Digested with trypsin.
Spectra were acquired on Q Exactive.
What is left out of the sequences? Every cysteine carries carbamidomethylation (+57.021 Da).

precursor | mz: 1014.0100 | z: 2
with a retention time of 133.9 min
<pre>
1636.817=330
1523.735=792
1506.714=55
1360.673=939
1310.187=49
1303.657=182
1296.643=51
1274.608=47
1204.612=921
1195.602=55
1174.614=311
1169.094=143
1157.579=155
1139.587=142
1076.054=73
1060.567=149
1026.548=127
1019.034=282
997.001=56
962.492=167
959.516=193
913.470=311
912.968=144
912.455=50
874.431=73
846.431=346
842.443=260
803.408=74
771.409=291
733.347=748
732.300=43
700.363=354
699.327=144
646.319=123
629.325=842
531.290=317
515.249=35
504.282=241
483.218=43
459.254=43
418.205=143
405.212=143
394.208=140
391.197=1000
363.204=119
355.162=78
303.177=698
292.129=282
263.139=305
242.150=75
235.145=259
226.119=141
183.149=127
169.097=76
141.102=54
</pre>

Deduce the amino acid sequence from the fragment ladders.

Precursor m/z = 1014.0100, charge = 2+, neutral mass = 2026.005 Da.

y fragments, read from the C-terminus, starting with one water and one proton (19.018):
y2 303.177: +284.159 = perhaps Q + R (order unknown)
y3 418.205: +115.028 = D
y4 531.290: +113.085 = L/I
y5 646.319: +115.029 = D
y6 733.347: +87.028 = S
y7 846.431: +113.084 = L/I
y8 959.516: +113.085 = L/I
y9 1060.567: +101.051 = T
y10 1174.614: +114.047 = N
y11 1303.657: +129.043 = E
y12 1360.673: +57.016 = G
y13 1523.735: +163.062 = Y
y14 1636.817: +113.082 = L/I
From the last y ion to the whole peptide (MH+): 390.20 = a gap, left open

The b series goes from the N-terminus, and its starting value is a proton (1.007):
b2 263.139: +262.132 = perhaps V + Y (order unknown)
b3 391.197: +128.058 = Q
b4 504.282: +113.085 = L/I

These steps get as far as <gap 262.132>QLYGENTLLSDLD<gap 284.159>, leaving the gaps open. Any L could be I.

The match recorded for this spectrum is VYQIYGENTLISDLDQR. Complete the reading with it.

262.132 Da is VY, whose residues add up to 262.132.
284.159 Da is QR, whose residues add up to 284.160.
Peptide mass: 2026.001 Da (calculated).

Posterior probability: 0.99
Ion assignments: {"303.177": "y(2)", "418.205": "y(3)", "531.290": "y(4)", "646.319": "y(5)", "733.347": "y(6)", "846.431": "y(7)", "959.516": "y(8)", "1060.567": "y(9)", "1174.614": "y(10)", "1303.657": "y(11)", "1360.673": "y(12)", "1523.735": "y(13)", "1636.817": "y(14)", "263.139": "b(2)", "391.197": "b(3)", "504.282": "b(4)", "1157.579": "y(10)-NH3", "1506.714": "y(13)-NH3", "874.431": "y(15)-NH3++", "235.145": "a(2)", "363.204": "a(3)", "242.150": "int(QI)", "292.129": "int(YQ)", "405.212": "int(YQI)"}